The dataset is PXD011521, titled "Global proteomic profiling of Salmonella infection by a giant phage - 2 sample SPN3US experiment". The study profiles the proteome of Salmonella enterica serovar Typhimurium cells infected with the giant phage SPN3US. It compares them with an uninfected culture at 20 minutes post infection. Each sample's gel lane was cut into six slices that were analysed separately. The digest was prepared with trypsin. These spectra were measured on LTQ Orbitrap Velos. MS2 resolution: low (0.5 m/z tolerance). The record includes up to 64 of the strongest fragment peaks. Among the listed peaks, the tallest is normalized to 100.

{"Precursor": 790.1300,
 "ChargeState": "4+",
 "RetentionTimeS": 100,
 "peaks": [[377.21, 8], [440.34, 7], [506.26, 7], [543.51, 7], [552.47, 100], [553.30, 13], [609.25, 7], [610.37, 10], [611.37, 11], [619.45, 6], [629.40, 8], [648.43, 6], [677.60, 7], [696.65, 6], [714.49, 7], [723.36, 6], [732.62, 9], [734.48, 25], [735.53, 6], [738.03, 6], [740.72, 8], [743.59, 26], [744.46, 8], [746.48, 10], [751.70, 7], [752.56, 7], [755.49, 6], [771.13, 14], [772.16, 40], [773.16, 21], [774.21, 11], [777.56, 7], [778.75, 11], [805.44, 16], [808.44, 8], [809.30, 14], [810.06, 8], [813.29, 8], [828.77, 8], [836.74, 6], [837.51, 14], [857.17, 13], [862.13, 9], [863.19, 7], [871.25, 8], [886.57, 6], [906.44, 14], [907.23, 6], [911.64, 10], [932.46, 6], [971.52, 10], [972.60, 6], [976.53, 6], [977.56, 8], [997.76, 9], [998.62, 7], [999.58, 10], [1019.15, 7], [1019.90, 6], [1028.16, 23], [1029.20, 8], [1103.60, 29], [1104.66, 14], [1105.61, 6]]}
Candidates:
1. QTTDYGFGQSTC(+57.02)VGIGGDPIPGSNFIDILK [strong]
Modified residues: carbamidomethylation on C12 | Precursor mass error: -5.2 ppm | Explained intensity: 39% | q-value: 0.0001 | Observed mass: 3156.491 Da | Residues the ladder does not order: Q1-Y5, G6-F7, G8-C12, G14-I15, G17-P19, P21-K30
Ion assignments: 552.47: y_10++, 609.25: b_5, 743.59: y_14++, 772.16: y_15++, 808.44: b_15++, 813.29: b_7, 857.17: y_17++, 906.44: y_18++, 971.52: b_19++, 1028.16: b_20++ or y_20-H2O++, 1103.60: y_10, 1104.66: y_10 isotope